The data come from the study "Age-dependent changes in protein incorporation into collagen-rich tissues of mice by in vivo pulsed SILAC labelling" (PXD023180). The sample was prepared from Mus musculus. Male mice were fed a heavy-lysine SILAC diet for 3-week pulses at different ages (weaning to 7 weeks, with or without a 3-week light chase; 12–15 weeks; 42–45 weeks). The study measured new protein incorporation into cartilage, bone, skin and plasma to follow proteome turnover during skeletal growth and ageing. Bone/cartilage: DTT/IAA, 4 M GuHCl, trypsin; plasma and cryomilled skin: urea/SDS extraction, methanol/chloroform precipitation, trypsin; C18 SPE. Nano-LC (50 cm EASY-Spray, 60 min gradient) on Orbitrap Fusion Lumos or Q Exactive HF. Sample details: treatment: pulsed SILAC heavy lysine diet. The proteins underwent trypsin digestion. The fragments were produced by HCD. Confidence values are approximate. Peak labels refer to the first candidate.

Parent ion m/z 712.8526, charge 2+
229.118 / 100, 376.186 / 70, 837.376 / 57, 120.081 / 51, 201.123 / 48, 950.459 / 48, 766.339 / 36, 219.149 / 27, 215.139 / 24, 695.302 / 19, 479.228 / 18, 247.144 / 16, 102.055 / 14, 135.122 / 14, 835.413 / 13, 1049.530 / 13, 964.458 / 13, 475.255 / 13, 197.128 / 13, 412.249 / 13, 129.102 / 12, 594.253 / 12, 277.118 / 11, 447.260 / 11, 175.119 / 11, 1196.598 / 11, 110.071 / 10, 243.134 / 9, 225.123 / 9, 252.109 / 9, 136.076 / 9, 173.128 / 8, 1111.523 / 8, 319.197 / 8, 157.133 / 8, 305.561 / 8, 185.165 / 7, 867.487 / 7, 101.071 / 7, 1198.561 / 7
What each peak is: 102.06: Imm-E, 120.08: Imm-F, 129.10: y1-18, 201.12: a2, 219.15: int(FV-28), 229.12: b2, 247.14: int(FV), 277.12: int(EF), 319.20: y3, 376.19: b3, 447.26: a4, 475.26: b4, 479.23: y4, 594.25: y5, 695.30: y6, 766.34: y7, 837.38: y8, 950.46: y9, 1049.53: y10, 1196.60: y11
Peptide: VEFVIAATDC[Carbamidomethyl]TAK
Match confidence: 0.90
Modifications: carbamidomethylation on C10 | Share of listed intensity explained: 74% | Bond coverage: 9 of 12 | From protein: Alpha-2-HS-glycoprotein (Ahsg, P29699) | Protein's organism: Mus musculus | Neutral mass: 1423.691 Da